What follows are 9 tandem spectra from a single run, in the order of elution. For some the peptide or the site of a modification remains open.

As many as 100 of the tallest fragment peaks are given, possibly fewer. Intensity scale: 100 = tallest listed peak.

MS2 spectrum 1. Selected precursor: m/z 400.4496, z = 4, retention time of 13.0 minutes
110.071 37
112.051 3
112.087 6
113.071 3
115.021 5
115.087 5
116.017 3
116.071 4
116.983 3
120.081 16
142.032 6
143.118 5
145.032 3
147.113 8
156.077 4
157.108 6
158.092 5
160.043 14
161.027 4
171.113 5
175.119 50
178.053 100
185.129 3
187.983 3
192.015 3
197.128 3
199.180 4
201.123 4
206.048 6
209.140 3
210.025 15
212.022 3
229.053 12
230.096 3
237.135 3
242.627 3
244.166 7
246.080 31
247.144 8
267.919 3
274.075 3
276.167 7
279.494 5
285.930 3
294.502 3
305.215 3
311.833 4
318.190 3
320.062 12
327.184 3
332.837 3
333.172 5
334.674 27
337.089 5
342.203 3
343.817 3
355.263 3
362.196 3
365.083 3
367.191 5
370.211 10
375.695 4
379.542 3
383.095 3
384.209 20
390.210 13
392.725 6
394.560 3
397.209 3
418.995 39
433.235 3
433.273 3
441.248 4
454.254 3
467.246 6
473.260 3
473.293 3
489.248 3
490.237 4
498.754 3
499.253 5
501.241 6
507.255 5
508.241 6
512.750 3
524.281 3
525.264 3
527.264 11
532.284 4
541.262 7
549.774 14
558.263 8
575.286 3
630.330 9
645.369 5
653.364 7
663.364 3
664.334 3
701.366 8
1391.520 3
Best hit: MRSHRVPC(cam)GQNTR (confident, 99%)
PTMs: carbamidomethylation on C8; Elemental formula: C62H107N27O19S2; Monoisotopic mass: 1597.7678 Da; Protein match: Titin (Ttn, A2ASS6)
Fragment matches: 110.071 is imm. H, 112.087 is imm. R-NH3, 157.108 is y1-H2O, 158.092 is y1-NH3, 175.119 is y1, 276.167 is y2, 334.674 is b5++, 375.695 is b6-NH3++, 384.209 is b6++, 390.210 is y3, 501.241 is y4-NH3, 512.750 is b8++, 541.262 is b9++, 558.263 is y5-NH3, 575.286 is y5

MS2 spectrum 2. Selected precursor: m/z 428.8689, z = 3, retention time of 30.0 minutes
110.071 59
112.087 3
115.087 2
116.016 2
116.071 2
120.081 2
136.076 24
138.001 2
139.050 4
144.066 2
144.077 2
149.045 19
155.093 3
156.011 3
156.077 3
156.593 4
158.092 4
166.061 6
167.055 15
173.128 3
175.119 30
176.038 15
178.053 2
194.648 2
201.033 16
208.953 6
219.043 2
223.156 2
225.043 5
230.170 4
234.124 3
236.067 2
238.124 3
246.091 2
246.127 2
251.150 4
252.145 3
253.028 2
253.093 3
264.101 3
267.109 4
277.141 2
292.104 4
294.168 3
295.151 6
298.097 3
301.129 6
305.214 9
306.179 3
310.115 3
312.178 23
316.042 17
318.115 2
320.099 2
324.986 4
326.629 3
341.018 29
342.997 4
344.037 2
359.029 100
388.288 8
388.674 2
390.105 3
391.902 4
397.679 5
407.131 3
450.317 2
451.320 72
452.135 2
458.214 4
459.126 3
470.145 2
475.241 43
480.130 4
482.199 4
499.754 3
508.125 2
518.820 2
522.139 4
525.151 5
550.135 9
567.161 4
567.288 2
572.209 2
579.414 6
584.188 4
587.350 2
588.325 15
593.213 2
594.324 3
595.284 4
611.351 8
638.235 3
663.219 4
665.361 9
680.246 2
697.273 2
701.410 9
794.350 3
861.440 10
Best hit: NGDHC(cam)LLYHR (confident, 99%)
PTMs: carbamidomethylation on C5; Elemental formula: C54H81N19O16S; Monoisotopic mass: 1283.5829 Da; Protein match: Ectonucleotide pyrophosphatase/phosphodiesterase family member 3 (Enpp3, Q6DYE8)
Fragment matches: 110.071 is imm. H, 112.087 is imm. R-NH3, 136.076 is imm. Y, 144.077 is a2, 156.593 is y2++, 158.092 is y1-NH3, 175.119 is y1, 238.124 is y3++, 294.168 is y2-H2O, 295.151 is y2-NH3, 310.115 is int. GDH, 312.178 is y2, 407.131 is b4-NH3, 458.214 is y3-NH3, 470.145 is int. GDHC(cam), 475.241 is y3, 499.754 is y7++, 567.161 is b5-NH3, 584.188 is b5, 588.325 is y4, 680.246 is b6-NH3, 697.273 is b6, 701.410 is y5, 861.440 is y6

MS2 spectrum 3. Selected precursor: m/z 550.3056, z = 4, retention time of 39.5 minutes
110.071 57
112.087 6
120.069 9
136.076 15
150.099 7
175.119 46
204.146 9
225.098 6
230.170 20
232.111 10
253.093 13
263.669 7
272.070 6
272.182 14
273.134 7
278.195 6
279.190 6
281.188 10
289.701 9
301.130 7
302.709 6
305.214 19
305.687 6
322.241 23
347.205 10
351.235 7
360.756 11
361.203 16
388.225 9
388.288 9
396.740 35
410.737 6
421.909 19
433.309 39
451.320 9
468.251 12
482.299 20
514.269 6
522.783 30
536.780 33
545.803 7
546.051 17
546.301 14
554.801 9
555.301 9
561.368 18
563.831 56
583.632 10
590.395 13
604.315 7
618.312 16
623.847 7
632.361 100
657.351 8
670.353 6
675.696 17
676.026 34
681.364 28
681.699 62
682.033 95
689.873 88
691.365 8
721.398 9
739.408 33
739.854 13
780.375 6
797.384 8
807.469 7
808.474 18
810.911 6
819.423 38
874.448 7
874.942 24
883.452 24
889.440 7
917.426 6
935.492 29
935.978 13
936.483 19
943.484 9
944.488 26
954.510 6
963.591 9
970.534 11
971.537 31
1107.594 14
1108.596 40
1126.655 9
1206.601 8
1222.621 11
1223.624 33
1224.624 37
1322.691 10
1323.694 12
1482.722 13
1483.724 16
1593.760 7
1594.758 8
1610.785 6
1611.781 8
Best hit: K(tmtpro)QC(cam)VDHYNEIK(tmtpro)R (probable, 95%)
PTMs: a TMTpro tag on K1, carbamidomethylation on C3 and a TMTpro tag on K11; Elemental formula: C83[13C]14H158N24[15N]4O27S; Monoisotopic mass: 2197.1923 Da; Protein match: NADH dehydrogenase [ubiquinone] 1 alpha subcomplex subunit 10, mitochondrial (Ndufa10, Q99LC3)
Fragment matches: 110.071 is imm. H, 112.087 is imm. R-NH3, 136.076 is imm. Y, 175.119 is y1, 225.098 is int. DH-CO, 253.093 is int. DH, 272.182 is b2-H2O++, 273.134 is int. HY-CO, 281.188 is b2++, 301.130 is int. HY, 305.214 is cleaved tag, 360.756 is y3++, 361.203 is b3++, 410.737 is b4++, 421.909 is y7+++, 468.251 is b5++, 482.299 is y5++, 536.780 is b6++, 545.803 is precursor-H2O++++, 546.051 is precursor-NH3++++, 546.301 is precursor-NH3++++ iso1, 561.368 is b2, 563.831 is y6++, 590.395 is y2-NH3, 618.312 is b7++, 623.847 is y7-NH3++, 632.361 is y7++, 681.364 is y8-NH3++, 689.873 is y8++, 721.398 is b3, 739.408 is y9++, 739.854 is b9++, 810.911 is y10-NH3++, 819.423 is y10++, 874.448 is y11-H2O++, 874.942 is y11-NH3++, 883.452 is y11++, 935.492 is b5, 963.591 is y5, 1126.655 is y6

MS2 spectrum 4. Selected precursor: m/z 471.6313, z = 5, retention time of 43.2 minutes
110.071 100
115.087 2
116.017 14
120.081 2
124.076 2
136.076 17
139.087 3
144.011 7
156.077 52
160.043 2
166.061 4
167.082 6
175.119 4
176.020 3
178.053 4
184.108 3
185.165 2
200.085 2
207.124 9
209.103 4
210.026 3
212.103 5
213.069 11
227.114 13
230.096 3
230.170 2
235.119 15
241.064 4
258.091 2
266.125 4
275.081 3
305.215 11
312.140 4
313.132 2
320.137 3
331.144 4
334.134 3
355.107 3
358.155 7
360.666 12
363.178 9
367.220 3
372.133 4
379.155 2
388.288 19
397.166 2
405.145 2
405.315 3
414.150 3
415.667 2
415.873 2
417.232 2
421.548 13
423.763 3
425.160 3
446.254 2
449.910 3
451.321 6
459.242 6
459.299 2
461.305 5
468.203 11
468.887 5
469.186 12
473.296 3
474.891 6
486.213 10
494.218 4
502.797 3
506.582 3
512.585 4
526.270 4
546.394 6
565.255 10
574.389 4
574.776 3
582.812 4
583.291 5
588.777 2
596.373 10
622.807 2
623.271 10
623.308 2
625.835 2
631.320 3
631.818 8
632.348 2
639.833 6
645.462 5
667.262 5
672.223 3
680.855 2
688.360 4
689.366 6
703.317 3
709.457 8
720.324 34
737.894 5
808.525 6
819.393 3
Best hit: C(cam)PNC(cam)GTHYK(tmtpro)LVPHQMAH (confident, 99%)
PTMs: carbamidomethylation on C1, carbamidomethylation on C4 and a TMTpro tag on K9; Elemental formula: C95[13C]7H157N29[15N]2O27S3; Monoisotopic mass: 2353.1203 Da
Fragment matches: 110.071 is imm. H, 136.076 is imm. Y, 156.077 is y1, 184.108 is int. PN-CO, 207.124 is int. PH-CO, 209.103 is y2-H2O, 212.103 is int. PN, 227.114 is y2, 230.096 is a2, 235.119 is int. PH, 258.091 is b2, 266.125 is int. HQ, 275.081 is int. NC(cam), 305.215 is cleaved tag, 312.140 is y5++, 331.144 is int. QMA, 355.107 is b3-NH3, 358.155 is y3, 360.666 is y6++, 363.178 is int. PHQ, 372.133 is b3, 397.166 is int. HQM, 405.145 is b7-H2O++, 414.150 is b7++, 468.203 is y4-H2O, 469.186 is y4-NH3, 474.891 is b9+++, 486.213 is y4, 494.218 is int. PHQM, 512.585 is b10+++, 546.394 is int. K(tmtpro)L, 565.255 is int. PHQMA, 596.373 is int. YK(tmtpro), 623.271 is y5, 645.462 is int. K(tmtpro)LV, 667.262 is int. PNC(cam)GTH, 672.223 is b6-H2O, 703.317 is b9-NH3++, 709.457 is int. YK(tmtpro)L, 720.324 is y6, 808.525 is int. YK(tmtpro)LV, 819.393 is y7

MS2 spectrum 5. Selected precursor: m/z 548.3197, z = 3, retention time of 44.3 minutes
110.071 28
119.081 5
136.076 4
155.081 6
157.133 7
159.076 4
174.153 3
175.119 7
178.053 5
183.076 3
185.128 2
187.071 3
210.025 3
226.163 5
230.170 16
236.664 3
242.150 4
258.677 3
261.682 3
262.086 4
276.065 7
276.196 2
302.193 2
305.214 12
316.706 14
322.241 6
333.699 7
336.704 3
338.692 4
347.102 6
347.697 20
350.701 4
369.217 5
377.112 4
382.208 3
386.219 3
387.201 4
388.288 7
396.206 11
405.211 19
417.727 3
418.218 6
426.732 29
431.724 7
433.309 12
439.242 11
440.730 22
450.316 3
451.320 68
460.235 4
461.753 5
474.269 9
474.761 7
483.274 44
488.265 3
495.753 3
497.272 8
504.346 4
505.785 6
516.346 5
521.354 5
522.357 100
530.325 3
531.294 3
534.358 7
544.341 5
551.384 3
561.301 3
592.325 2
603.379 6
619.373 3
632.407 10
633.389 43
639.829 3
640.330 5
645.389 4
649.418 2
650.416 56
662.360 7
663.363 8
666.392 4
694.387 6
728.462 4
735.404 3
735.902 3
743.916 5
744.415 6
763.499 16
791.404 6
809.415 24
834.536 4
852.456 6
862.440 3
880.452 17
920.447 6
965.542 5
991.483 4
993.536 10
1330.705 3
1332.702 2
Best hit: (tmtpro)-KTC(cam)DALQAK(tmtpro) (likely, 65%) / K(tmtpro)TC(cam)DALQAK(tmtpro) (unlikely, 30%)
Same sequence; the site is what is uncertain.
Protein match: NAD(P) transhydrogenase, mitochondrial (Nnt, Q61941)
Fragment matches (first sequence): 157.133 is int. AL-CO, 159.076 is int. DA-CO, 185.128 is int. AL, 187.071 is int. DA, 226.163 is y1++, 242.150 is int. LQ, 258.677 is b2-H2O++, 261.682 is y2++, 262.086 is int. TC(cam), 276.065 is int. C(cam)D, 305.214 is cleaved tag, 338.692 is b3-H2O++, 347.102 is int. C(cam)DA, 347.697 is b3++, 377.112 is int. TC(cam)D, 396.206 is b4-H2O++, 405.211 is b4++, 431.724 is b5-H2O++, 433.309 is b1, 440.730 is b5++, 451.320 is y1, 488.265 is b6-H2O++, 497.272 is b6++, 504.346 is y2-H2O, 516.346 is b2-H2O, 522.357 is y2, 534.358 is b2, 561.301 is b7++, 632.407 is y3-H2O, 633.389 is y3-NH3, 650.416 is y3, 666.392 is a3, 694.387 is b3, 763.499 is y4, 791.404 is b4-H2O, 809.415 is b4, 834.536 is y5, 852.456 is a5, 862.440 is b5-H2O, 880.452 is b5, 965.542 is a6, 993.536 is b6

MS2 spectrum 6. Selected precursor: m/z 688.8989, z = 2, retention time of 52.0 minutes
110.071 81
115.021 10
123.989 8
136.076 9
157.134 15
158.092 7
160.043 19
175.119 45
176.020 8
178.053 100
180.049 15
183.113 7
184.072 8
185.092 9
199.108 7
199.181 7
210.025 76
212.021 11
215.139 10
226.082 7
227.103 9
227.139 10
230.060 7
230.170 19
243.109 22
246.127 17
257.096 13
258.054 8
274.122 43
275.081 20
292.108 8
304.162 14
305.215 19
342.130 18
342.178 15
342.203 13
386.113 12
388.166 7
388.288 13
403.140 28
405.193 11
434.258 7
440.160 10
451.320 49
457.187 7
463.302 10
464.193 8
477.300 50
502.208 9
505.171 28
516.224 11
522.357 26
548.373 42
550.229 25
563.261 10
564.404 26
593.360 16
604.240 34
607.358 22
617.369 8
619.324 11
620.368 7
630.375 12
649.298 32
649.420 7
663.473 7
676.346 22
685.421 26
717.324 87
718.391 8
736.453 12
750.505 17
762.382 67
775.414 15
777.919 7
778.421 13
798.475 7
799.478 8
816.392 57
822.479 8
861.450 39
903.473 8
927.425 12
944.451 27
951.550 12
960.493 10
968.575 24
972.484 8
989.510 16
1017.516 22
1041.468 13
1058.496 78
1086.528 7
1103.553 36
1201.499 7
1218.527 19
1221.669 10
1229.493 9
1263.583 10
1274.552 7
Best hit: LIDVNHYAK(tmtpro) (likely, 70%)
Fragment matches: 110.071 is imm. H, 136.076 is imm. Y, 199.181 is a2, 305.215 is cleaved tag, 342.203 is b3, 451.320 is y1, 522.357 is y2, 685.421 is y3, 822.479 is y4

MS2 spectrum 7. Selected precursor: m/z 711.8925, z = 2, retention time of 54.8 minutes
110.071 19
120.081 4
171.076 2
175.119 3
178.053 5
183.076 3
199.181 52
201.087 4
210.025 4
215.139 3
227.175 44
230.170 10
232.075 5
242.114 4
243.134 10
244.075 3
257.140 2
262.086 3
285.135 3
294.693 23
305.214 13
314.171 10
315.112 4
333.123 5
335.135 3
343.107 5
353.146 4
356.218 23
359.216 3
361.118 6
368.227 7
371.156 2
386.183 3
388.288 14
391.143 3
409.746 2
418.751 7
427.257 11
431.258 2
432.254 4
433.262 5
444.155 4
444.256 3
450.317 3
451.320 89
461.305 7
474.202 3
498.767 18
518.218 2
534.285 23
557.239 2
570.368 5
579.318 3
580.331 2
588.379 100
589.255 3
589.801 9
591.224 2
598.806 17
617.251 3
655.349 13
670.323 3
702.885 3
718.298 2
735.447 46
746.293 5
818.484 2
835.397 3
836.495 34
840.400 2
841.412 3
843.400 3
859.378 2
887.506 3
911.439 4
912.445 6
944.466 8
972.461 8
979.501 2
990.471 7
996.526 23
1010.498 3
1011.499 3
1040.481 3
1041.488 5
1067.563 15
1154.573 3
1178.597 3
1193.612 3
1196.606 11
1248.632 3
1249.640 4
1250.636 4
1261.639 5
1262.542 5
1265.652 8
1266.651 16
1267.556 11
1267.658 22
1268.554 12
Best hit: LLEAC(cam)TFHK(tmtpro) (confident, 99%)
PTMs: carbamidomethylation on C5 and a TMTpro tag on K9; Elemental formula: C58[13C]7H104N14[15N]2O17S; Monoisotopic mass: 1421.7662 Da
Fragment matches: 110.071 is imm. H, 120.081 is imm. F, 183.076 is int. EA-H2O, 199.181 is a2, 201.087 is int. EA, 215.139 is int. LE-CO, 227.175 is b2, 232.075 is int. AC(cam), 243.134 is int. LE, 244.075 is int. C(cam)T-H2O, 257.140 is int. FH-CO, 262.086 is int. C(cam)T, 285.135 is int. FH, 305.214 is cleaved tag, 314.171 is int. LEA, 315.112 is int. AC(cam)T-H2O, 333.123 is int. AC(cam)T, 343.107 is int. EAC(cam)-H2O, 356.218 is b3, 361.118 is int. EAC(cam), 386.183 is int. TFH, 409.746 is y4-H2O++, 418.751 is y4++, 427.257 is b4, 451.320 is y1, 474.202 is int. LEAC(cam), 498.767 is y5++, 534.285 is y6++, 570.368 is y2-H2O, 588.379 is y2, 589.801 is y7-H2O++, 598.806 is y7++, 655.349 is y8++, 670.323 is b6-H2O, 702.885 is precursor-H2O++, 735.447 is y3, 818.484 is y4-H2O, 835.397 is b7, 836.495 is y4, 944.466 is a8, 972.461 is b8, 979.501 is y5-NH3, 996.526 is y5, 1067.563 is y6, 1178.597 is y7-H2O, 1196.606 is y7

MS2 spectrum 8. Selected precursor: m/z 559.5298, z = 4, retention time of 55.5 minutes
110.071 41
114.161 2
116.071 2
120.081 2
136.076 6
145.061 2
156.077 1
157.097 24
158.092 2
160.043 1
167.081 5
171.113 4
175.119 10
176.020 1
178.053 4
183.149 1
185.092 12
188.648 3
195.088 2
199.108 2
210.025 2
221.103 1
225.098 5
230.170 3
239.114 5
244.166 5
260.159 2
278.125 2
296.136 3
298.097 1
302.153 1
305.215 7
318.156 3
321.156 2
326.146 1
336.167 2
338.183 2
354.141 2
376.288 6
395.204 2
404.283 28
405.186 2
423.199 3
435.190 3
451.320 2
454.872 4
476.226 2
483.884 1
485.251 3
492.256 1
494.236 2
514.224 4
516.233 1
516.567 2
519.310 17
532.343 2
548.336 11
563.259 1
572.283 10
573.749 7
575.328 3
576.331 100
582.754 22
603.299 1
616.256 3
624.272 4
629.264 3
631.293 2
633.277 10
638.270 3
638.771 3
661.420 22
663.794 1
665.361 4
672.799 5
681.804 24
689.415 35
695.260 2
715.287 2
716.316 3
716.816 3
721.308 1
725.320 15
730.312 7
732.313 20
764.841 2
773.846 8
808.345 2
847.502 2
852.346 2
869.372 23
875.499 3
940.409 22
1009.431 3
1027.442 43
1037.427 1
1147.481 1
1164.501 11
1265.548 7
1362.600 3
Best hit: (tmtpro)-VN(deam)GLPSPTHSAHC(cam)SFYR (confident, 99%)
PTMs: a TMTpro tag on the N-terminus, deamidation on N2 and carbamidomethylation on C13; Elemental formula: C92[13C]7H148N26[15N]2O29S; Monoisotopic mass: 2234.0863 Da; Protein match: Serine/threonine-protein kinase DCLK1 (Dclk1, Q9JLM8)
Fragment matches: 110.071 is imm. H, 120.081 is imm. F, 136.076 is imm. Y, 157.097 is int. PS-CO, 158.092 is y1-NH3, 167.081 is int. PS-H2O, 171.113 is int. GL, 175.119 is y1, 185.092 is int. PS, 199.108 is int. PT, 221.103 is int. TH-H2O, 225.098 is int. HS, 239.114 is int. TH, 278.125 is int. HSA-H2O, 296.136 is int. HSA, 298.097 is int. HC(cam), 305.215 is cleaved tag, 318.156 is int. PTH-H2O, 321.156 is y2-NH3, 326.146 is int. THS, 336.167 is int. PTH, 338.183 is y2, 376.288 is a1, 404.283 is b1, 423.199 is int. SPTH, 435.190 is y6++, 454.872 is y11+++, 483.884 is y12+++, 485.251 is y3, 494.236 is int. PTHSA, 514.224 is y8++, 516.233 is y13+++, 516.567 is y13+++ iso1, 519.310 is b2, 548.336 is a3, 572.283 is y4, 573.749 is y9-H2O++, 576.331 is b3, 582.754 is y9++, 624.272 is y10-H2O++, 631.293 is int. PTHSAH, 633.277 is y10++, 661.420 is a4, 672.799 is y11-H2O++, 681.804 is y11++, 689.415 is b4, 715.287 is y5-NH3, 716.316 is y12-H2O++, 716.816 is y12-H2O++ iso1, 725.320 is y12++, 732.313 is y5, 764.841 is y13-H2O++, 773.846 is y13++, 852.346 is y6-NH3, 869.372 is y6, 940.409 is y7, 1009.431 is y8-H2O, 1027.442 is y8, 1147.481 is y9-NH3, 1164.501 is y9, 1265.548 is y10, 1362.600 is y11

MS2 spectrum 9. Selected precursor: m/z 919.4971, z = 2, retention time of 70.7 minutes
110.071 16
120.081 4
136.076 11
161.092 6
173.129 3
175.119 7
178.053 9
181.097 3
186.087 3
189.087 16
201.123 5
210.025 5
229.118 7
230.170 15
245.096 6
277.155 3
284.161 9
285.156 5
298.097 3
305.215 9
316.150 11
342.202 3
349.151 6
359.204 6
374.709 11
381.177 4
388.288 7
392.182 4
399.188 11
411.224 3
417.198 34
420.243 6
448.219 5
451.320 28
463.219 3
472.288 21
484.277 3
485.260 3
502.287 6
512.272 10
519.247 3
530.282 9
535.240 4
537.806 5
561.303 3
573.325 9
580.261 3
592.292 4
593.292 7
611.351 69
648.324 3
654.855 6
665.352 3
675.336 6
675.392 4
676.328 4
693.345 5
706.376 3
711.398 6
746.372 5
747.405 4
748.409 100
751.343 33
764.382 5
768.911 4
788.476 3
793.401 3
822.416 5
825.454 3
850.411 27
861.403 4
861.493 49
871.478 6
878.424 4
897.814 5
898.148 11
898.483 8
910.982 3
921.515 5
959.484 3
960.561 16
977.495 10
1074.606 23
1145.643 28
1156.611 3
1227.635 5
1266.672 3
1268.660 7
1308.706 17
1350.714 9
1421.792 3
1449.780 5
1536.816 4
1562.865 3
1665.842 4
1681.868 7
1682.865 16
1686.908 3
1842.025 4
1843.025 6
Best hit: TSLDLYANVIHC(cam)K(tmtpro) (confident, 99%)
PTMs: carbamidomethylation on C12 and a TMTpro tag on K13; Elemental formula: C75[13C]7H133N19[15N]2O24S; Monoisotopic mass: 1836.9729 Da; Protein match: Isocitrate dehydrogenase [NAD] subunit gamma 1, mitochondrial (Idh3g, P70404)
Fragment matches: 110.071 is imm. H, 136.076 is imm. Y, 161.092 is a2, 173.129 is int. SL-CO, 186.087 is int. AN, 189.087 is b2, 201.123 is int. SL, 229.118 is int. LD, 277.155 is int. LY, 284.161 is b3-H2O, 285.156 is int. ANV, 298.097 is int. HC(cam), 305.215 is cleaved tag, 316.150 is int. SLD, 342.202 is int. LDL, 349.151 is int. YAN, 392.182 is int. DLY, 399.188 is b4-H2O, 417.198 is b4, 448.219 is int. YANV, 451.320 is y1, 463.219 is int. DLYA, 502.287 is a5, 512.272 is b5-H2O, 530.282 is b5, 537.806 is y6++, 573.325 is y7++, 611.351 is y2, 654.855 is y8++, 665.352 is a6, 675.336 is b6-H2O, 693.345 is b6, 711.398 is y9++, 746.372 is b7-H2O, 748.409 is y3, 764.382 is b7, 768.911 is y10++, 825.454 is y11++, 861.403 is b8-NH3, 861.493 is y4, 878.424 is b8, 910.982 is precursor-NH3++, 959.484 is b9-H2O, 960.561 is y5, 977.495 is b9, 1074.606 is y6, 1145.643 is y7, 1227.635 is b11, 1308.706 is y8, 1421.792 is y9, 1536.816 is y10

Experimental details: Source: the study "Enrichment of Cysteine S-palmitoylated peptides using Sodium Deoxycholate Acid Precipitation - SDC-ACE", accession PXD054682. The study's record names Acyrthosiphon pisum and Mus musculus. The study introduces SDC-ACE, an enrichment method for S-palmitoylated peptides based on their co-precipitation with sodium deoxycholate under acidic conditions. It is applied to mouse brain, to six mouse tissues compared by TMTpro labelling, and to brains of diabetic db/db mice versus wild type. Recorded for this sample: material: tissue membrane protein fraction (pooled TMT mix of six tissues); tmt channels: kidney, heart, brain, liver, brown adipose tissue, white adipose tissue (2 replicates each), tissue mixture; extract: SDC-ACE enriched de-palmitoylated peptides; method: TMTpro labelling, high pH RP fractionation, Orbitrap Exploris 480, HCD; fraction: high pH fraction 04. Digest: trypsin. MS/MS fragmentation: HCD.